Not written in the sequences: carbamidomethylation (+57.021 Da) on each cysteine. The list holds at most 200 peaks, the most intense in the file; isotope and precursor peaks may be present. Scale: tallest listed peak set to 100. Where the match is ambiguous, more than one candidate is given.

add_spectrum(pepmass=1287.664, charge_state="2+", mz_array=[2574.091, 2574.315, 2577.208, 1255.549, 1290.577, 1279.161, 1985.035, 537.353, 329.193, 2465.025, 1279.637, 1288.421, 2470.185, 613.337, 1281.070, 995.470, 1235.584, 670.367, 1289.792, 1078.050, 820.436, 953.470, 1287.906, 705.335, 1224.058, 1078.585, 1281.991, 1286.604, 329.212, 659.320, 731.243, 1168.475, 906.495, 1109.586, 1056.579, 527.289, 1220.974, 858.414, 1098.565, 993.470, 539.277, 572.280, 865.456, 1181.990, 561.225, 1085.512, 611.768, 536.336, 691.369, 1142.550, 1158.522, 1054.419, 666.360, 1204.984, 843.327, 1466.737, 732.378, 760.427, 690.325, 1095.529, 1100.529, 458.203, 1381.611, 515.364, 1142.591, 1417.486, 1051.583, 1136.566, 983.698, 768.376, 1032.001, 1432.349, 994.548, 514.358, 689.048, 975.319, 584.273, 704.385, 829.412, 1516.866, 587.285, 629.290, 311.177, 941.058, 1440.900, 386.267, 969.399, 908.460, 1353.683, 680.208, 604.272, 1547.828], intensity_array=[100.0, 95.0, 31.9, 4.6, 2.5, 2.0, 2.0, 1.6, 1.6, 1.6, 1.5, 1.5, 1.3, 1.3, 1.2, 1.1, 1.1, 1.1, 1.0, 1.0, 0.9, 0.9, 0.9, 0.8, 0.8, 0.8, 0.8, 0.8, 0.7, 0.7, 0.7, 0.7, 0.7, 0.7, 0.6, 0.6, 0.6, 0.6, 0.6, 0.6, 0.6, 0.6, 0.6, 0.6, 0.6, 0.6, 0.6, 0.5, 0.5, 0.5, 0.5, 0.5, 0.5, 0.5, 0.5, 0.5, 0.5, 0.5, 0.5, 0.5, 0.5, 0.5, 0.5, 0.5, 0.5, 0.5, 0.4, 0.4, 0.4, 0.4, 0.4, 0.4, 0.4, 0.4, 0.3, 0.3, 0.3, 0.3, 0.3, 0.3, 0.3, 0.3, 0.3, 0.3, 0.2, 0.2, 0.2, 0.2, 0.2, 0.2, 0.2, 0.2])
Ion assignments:
329.19,y3 +PGR
613.34,y7
670.37,y8 +G
994.55,y12
1051.58,y13 +G
1985.04,y26
858.41,b11
1142.55,b15
1466.74,b19
572.28,b7-H2O
1279.16,prec-NH3²⁺
2574.32,prec
Putative IDs:
1) YGAAGGLGGPGGLGGPGGLGGPGGLGGAGVPGR (possible, 60%)
2) other (possible, 40%)

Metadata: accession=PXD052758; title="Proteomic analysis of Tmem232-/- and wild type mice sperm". Organism of origin: Mus musculus. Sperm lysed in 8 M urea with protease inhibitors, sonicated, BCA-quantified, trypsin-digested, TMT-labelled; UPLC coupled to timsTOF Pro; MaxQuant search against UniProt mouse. Digestion was done with trypsin. For these measurements the instrument was timsTOF Pro. Peaks come from MaxQuant's processed lists, in which most multiply charged fragments are given as 1+.